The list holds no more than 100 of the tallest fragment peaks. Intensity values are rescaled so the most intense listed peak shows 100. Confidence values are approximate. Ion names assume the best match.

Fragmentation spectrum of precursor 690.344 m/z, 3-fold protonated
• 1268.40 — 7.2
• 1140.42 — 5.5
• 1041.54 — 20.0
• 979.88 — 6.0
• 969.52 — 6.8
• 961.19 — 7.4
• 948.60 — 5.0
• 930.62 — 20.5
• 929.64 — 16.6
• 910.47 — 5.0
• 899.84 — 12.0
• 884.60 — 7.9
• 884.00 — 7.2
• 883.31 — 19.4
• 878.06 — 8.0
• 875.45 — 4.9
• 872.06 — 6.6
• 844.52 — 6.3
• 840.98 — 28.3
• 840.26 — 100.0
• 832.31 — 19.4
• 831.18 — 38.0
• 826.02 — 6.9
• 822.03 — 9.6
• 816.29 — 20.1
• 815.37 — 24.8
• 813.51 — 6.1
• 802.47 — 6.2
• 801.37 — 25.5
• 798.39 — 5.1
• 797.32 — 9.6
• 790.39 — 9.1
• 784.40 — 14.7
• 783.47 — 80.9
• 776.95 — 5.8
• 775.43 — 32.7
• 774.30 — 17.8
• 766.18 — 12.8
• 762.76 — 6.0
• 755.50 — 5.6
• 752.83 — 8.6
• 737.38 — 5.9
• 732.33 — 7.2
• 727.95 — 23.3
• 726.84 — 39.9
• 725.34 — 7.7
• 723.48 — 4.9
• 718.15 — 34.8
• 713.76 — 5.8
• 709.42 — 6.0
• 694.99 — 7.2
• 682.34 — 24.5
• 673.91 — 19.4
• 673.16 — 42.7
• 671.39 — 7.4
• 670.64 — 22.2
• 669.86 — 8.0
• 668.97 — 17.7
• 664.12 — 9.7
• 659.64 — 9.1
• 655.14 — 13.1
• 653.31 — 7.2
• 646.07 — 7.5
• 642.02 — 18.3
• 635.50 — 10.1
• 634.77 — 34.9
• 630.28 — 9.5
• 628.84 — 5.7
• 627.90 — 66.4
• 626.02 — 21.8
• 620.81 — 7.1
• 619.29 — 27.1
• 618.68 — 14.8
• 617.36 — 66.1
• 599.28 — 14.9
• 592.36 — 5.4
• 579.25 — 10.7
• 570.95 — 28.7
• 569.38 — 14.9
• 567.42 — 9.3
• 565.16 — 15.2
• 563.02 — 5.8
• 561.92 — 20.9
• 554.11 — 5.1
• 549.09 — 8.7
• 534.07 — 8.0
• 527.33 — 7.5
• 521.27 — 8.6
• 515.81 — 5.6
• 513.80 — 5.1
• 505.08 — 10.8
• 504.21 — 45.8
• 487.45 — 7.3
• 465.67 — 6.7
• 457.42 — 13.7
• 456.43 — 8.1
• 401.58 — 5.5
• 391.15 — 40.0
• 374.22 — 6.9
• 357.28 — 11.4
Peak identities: none made
Candidates, best first: no reliable match
Precursor neutral mass: 2068.010 Da

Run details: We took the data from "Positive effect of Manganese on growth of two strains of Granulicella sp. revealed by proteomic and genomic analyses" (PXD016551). The sample was obtained from Granulicella sp. The sample: strain: 5B5; genome: CP046444; material: cells (cytosolic protein extract); time: day 4 of growth; medium: PSYL5 medium. The digesting enzyme was trypsin. Instrument: LTQ Orbitrap Velos, CID. Low-resolution MS/MS; allow 0.5 m/z on fragment masses.